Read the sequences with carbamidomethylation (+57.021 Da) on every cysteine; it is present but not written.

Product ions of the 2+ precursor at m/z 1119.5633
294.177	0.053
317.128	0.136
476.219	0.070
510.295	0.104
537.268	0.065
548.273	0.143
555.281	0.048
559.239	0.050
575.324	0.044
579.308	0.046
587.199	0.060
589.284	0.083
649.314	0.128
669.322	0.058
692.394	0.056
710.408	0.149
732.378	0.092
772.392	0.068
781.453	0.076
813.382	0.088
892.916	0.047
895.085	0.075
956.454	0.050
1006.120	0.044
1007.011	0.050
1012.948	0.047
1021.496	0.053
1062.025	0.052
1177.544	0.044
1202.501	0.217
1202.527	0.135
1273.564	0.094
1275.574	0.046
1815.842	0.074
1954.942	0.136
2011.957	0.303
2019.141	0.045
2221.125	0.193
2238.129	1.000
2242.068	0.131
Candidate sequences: unassigned
Neutral mass: 2237.112 Da

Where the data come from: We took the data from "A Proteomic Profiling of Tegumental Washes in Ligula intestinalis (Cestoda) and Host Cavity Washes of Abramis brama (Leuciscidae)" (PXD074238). The sample: extract: PBS wash with protease inhibitors. The proteins had been digested by trypsin. Spectra were acquired on timsTOF Pro.